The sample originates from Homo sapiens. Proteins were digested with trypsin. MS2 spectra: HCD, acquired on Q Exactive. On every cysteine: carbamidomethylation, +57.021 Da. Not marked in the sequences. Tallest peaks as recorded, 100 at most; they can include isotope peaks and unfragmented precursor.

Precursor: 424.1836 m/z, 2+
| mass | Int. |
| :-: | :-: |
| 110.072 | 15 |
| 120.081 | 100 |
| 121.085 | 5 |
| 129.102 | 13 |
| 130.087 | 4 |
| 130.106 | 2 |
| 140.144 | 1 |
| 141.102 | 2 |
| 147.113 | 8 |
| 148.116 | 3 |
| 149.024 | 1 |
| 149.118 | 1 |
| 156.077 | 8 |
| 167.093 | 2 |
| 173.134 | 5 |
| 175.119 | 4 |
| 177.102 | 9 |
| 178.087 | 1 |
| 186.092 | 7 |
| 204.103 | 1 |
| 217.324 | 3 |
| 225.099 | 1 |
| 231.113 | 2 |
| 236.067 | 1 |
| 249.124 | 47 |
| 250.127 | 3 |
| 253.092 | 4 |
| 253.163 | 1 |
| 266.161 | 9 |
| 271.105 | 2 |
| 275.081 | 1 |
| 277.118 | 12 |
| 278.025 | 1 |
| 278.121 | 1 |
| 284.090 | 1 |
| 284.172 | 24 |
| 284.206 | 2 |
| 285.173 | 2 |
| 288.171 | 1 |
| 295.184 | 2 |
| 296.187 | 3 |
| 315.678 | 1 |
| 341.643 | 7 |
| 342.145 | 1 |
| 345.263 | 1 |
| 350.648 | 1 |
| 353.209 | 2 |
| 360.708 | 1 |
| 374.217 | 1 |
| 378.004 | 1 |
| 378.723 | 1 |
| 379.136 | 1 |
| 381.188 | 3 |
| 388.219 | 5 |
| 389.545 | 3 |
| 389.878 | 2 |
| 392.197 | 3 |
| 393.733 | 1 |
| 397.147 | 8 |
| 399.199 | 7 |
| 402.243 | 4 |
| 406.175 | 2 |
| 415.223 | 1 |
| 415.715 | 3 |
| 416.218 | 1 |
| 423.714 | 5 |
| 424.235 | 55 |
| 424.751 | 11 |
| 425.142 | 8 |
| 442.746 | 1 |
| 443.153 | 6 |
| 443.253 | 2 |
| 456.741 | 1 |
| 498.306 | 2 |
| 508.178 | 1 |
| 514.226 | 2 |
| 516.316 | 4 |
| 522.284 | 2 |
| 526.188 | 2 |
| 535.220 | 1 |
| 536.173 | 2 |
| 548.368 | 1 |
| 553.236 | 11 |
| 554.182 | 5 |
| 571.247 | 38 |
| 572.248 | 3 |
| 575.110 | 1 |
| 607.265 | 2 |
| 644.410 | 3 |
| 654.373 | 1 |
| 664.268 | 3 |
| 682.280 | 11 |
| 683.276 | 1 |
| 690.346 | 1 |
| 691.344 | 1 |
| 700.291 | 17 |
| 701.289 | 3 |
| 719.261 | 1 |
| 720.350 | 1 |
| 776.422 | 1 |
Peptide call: FEGDDHK
P(correct): 0.99
Modified residues: none
Theoretical neutral mass: 846.3508 Da
Precursor mass error: +2.2 ppm
Share of listed intensity explained: 62%
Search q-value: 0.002
From protein: Adenylosuccinate lyase (ADSL, P30566)
Location: 212-218
Protein's organism: Homo sapiens
Precursor neutral mass: 846.353 Da
Peak labels:
  110.072 immonium H
  120.081 immonium F
  121.085 immonium F iso1
  129.102 y1-H2O
  130.087 y1-NH3
  130.106 y1-H2O iso1
  147.113 y1
  225.099 int(DH-CO)
  249.124 a2
  250.127 a2 iso1
  253.092 int(DH)
  266.161 y2-H2O
  277.118 b2
  278.121 b2 iso1
  284.172 y2
  285.173 y2 iso1
  341.643 y6-H2O++
  342.145 y6-H2O++ iso1
  350.648 y6++
  381.188 y3-H2O
  399.199 y3
  425.142 int(GDDH)
  514.226 y4
  553.236 y5-H2O
  571.247 y5
  572.248 y5 iso1
  682.280 y6-H2O
  700.291 y6
  701.289 y6 iso1